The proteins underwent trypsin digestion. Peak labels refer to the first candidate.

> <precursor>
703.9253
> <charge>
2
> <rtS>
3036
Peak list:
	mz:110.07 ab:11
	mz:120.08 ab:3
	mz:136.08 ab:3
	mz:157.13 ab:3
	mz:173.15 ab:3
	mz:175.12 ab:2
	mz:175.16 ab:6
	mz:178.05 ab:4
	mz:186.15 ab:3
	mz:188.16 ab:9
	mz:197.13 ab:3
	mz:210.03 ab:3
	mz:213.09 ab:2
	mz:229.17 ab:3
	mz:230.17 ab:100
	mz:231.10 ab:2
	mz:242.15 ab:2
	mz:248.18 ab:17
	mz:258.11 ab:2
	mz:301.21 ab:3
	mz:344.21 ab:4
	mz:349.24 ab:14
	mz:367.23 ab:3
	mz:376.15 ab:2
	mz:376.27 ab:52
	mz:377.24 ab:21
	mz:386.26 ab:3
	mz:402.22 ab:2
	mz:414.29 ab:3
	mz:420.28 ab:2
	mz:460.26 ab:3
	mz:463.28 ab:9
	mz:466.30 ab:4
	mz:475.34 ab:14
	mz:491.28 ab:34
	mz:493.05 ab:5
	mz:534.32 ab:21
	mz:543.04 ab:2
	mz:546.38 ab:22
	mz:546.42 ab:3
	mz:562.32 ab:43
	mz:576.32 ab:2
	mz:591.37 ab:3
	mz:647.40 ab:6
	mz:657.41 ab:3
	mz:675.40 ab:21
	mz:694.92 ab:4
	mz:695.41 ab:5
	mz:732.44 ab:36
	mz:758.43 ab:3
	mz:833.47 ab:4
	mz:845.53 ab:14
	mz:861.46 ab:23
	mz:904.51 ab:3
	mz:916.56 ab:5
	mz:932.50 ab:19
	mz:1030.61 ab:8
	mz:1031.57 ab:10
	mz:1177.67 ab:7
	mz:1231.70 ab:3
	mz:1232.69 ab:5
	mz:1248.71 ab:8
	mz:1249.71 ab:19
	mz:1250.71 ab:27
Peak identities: 376.27 = y1 +K(tmt), 475.34 = y2 +V, 546.38 = y3 +A, 732.44 = y5 +GE, 845.53 = y6 +I, 916.56 = y7 +A, 1030.61 = y8 +N, 377.24 = b1 +(tmt)-F, 491.28 = b2 +N, 562.32 = b3 +A, 675.40 = b4 +I, 861.46 = b6 +GE, 932.50 = b7 +A, 1031.57 = b8 +V, 657.41 = y4-H2O, 349.24 = a1, 463.28 = a2, 534.32 = a3, 647.40 = a4, 833.47 = a6, 904.51 = a7, 694.92 = p-H2O++, 695.41 = p-NH3++, 242.15 = int. AIG, 258.11 = int. GEA, 120.08 = immonium F, 230.17 = cleaved tag
Suggested sequence: (tmt)-FNAIGEAVK(tmt) (99%)
Mods: a TMT 6/10/11-plex tag on the N-terminus and a TMT 6/10/11-plex tag on K9
Calculated monoisotopic mass: 1405.8335 Da
Error: +1.8 ppm
Matched intensity: 72%
Cleavages seen: 7 of 8
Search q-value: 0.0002
Neutral mass: 1405.836 Da